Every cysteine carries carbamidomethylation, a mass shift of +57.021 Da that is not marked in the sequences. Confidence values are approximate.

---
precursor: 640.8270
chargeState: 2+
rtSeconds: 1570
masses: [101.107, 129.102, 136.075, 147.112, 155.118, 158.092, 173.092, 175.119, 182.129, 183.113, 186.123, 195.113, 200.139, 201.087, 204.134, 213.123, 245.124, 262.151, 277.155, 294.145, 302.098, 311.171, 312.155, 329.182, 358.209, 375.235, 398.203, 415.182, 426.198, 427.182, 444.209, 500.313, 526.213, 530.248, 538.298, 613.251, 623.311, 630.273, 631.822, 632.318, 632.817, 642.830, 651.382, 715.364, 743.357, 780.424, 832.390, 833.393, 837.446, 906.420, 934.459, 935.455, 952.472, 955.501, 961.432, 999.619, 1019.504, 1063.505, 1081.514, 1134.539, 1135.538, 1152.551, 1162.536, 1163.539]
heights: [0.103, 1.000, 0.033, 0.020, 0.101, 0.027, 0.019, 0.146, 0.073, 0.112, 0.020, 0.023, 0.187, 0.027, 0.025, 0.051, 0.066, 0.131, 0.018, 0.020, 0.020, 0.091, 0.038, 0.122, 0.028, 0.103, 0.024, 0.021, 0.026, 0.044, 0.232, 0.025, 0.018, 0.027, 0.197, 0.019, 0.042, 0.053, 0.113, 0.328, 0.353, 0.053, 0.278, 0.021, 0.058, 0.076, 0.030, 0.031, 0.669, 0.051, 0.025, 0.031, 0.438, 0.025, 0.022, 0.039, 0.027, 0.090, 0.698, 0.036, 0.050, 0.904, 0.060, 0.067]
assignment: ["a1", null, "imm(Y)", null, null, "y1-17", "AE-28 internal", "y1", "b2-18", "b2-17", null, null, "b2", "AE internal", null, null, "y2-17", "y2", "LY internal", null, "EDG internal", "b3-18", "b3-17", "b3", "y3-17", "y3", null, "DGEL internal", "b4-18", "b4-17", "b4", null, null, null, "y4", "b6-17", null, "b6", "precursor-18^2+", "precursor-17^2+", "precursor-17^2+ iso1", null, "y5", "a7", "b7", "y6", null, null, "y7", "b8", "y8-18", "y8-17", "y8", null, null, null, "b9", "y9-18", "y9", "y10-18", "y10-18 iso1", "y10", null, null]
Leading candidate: KAEDGELYISR (confidence 99%)
Modifications: none
Calculated mass: 1279.6408 Da
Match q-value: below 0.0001
Protein match: Large ribosomal subunit protein uL22 (rplV, A0A0H5B632)
Organism: Prevotella intermedia

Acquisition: The sample material stems from Prevotella intermedia ATCC 25611 = DSM 20706. Conditions of this sample: strain: ATCC 25611. Digested with trypsin. Note that the instrument was Orbitrap Fusion Lumos.